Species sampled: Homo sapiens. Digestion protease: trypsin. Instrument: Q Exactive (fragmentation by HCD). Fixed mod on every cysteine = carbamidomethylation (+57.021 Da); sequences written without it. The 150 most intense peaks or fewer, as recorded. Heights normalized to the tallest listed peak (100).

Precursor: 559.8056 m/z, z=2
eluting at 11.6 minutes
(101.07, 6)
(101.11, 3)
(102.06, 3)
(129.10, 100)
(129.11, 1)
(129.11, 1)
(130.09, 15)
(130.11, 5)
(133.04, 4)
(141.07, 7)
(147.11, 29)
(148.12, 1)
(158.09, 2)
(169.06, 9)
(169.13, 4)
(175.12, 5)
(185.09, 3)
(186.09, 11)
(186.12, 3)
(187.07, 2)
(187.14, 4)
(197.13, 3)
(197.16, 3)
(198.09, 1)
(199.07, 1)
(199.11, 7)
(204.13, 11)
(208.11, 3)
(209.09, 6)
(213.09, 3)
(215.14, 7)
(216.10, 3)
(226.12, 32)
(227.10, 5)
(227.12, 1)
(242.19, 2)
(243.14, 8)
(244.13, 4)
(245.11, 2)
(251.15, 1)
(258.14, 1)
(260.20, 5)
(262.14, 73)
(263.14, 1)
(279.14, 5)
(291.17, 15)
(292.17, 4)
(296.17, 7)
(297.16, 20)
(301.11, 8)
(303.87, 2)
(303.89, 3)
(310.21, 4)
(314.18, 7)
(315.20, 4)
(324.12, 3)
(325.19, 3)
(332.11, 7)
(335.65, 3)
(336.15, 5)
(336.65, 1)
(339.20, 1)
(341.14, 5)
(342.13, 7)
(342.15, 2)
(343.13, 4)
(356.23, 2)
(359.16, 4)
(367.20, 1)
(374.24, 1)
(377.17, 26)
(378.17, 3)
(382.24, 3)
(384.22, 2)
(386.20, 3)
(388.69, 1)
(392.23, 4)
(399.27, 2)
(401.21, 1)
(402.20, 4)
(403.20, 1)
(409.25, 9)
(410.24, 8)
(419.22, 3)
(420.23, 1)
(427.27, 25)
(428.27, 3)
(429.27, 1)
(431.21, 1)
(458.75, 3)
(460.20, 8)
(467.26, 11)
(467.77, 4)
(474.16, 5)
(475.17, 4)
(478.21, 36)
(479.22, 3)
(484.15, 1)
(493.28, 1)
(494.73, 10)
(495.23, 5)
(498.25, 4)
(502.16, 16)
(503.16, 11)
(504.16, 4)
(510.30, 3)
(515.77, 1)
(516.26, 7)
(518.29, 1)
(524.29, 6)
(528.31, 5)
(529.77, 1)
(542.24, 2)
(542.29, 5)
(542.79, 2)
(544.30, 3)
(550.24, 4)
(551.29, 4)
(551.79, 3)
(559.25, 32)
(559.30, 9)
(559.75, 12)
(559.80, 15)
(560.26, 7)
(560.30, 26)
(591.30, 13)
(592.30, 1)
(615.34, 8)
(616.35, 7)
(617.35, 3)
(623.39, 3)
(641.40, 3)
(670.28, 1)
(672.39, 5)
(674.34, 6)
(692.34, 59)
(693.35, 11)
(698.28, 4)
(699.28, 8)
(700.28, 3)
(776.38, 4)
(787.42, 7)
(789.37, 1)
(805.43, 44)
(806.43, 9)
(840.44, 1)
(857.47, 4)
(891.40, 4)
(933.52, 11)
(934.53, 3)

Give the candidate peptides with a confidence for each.
  ANKITITN(+0.98)DK: 99%

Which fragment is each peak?
imm(K) at 101.11, y1-H2O at 129.10, y1-NH3 at 130.09, y1 at 147.11, y1 M+1 at 148.12, a2 at 158.09, b2-NH3 at 169.06, b2 at 186.09, int(IT-CO) at 187.14, int(IT-H2O) at 197.13, int(IT) at 215.14, int(KI) at 242.19, int(NK) at 243.14, y2-H2O at 244.13, y2-NH3 at 245.11, y2 at 262.14, y2 M+1 at 263.14, b3-H2O at 296.17, b3-NH3 at 297.16, b3 at 314.18, int(TN(+0.98)D) at 332.11, int(NKI) at 356.23, y3-H2O at 359.16, y3 at 377.17, y3 M+1 at 378.17, a4 at 399.27, b4-H2O at 409.25, b4-NH3 at 410.24, b4 at 427.27, b4 M+1 at 428.27, int(ITIT) at 429.27, int(TITN(+0.98)) at 431.21, y8-NH3++ at 458.75, y4-H2O at 460.20, y8++ at 467.26, y8++ M+1 at 467.77, y4 at 478.21, y4 M+1 at 479.22, b5-H2O at 510.30, y9-NH3++ at 515.77, y9++ at 524.29, b5 at 528.31, precursor-NH3++ at 551.29, precursor-NH3++ M+1 at 551.79, y5 at 591.30, y5 M+1 at 592.30, b6-H2O at 623.39, b6 at 641.40, y6-H2O at 674.34, y6 at 692.34, y6 M+1 at 693.35, y7-H2O at 787.42, y7 at 805.43, y7 M+1 at 806.43, b8-NH3 at 840.44, b8 at 857.47, y8 at 933.52, y8 M+1 at 934.53

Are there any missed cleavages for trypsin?
The missed-cleavage count is 1, with no cut after K3.

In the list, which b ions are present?
b2, b3, b4, b5, b6 and b8.

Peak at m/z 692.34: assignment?
m/z 692.34 is identified as y6, representing the last 6 residues (TITNDK), charge 1+.

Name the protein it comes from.
Heat shock 70 kDa protein 1A (HSPA1A, P0DMV8), residues 498 to 507; the same sequence is also encoded elsewhere (other genes: 1).